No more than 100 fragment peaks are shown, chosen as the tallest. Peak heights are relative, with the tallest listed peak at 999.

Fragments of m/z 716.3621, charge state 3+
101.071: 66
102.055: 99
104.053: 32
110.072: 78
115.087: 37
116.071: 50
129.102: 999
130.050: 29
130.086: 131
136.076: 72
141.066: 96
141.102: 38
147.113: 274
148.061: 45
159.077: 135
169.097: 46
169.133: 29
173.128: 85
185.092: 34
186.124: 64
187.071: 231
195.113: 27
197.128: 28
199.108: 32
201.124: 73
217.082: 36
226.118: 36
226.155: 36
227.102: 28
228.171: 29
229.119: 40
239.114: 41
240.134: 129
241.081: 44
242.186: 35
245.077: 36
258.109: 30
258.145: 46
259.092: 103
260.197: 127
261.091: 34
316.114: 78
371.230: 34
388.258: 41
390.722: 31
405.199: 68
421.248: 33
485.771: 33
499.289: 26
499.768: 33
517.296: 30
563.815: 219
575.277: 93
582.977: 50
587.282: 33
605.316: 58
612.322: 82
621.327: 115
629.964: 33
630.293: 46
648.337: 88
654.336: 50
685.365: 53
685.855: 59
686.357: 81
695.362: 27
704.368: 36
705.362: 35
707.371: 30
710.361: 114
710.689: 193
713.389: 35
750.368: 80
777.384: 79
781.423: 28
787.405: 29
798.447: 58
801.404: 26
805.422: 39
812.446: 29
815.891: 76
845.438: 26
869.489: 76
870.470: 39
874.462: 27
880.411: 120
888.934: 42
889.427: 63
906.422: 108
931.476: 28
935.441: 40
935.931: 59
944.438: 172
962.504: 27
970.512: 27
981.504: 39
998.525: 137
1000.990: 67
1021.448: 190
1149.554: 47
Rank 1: GEVDRKLAEKDEEMEQIK
Probability: 99%
Competing matches: none close
Theoretical neutral mass: 2146.0576 Da
Mass error: +3.2 ppm
Bonds covered: 14 of 17
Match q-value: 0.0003
Observed mass: 2146.064 Da
Residues whose order the peaks leave open: G1-E2, D4-K6
Peak annotations: 101.07: immonium Q, 102.06: immonium E, 104.05: immonium M, 129.10: y1-H2O, 130.09: y1-NH3, 147.11: y1, 159.08: a2, 187.07: b2, 201.12: internal EV-CO, 217.08: internal DE-CO, 229.12: internal EV, 241.08: internal EE-H2O, 242.19: y2-H2O, 245.08: internal DE, 258.11: internal EQ, 258.15: a3, 259.09: internal EE, 260.20: y2, 261.09: internal EM, 371.23: y3-NH3, 388.26: y3, 390.72: b7-H2O++, 499.29: y4-H2O, 499.77: b9++, 517.30: y4, 563.82: b10++, 575.28: y9++, 612.32: b11-H2O++, 621.33: b11++, 648.34: y5, 654.34: y16+++, 685.37: b6, 685.86: b12++, 686.36: b12++ 13C, 710.36: precursor-H2O+++, 710.69: precursor-NH3+++, 750.37: b13++, 777.38: y6, 781.42: b7-NH3, 787.41: y13-NH3++, 798.45: b7, 815.89: b14++, 869.49: b8, 880.41: b15++, 906.42: y7, 931.48: y15++, 935.44: b16-H2O++, 935.93: b16-NH3++, 944.44: b16++, 981.50: b9-NH3, 998.53: b9, 1000.99: b17++, 1021.45: y8, 1149.55: y9

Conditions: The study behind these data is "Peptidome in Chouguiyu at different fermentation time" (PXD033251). Origin (species): Siniperca chuatsi. Enzyme: none (no digestion step). How were the spectra acquired? On Q Exactive HF, using HCD.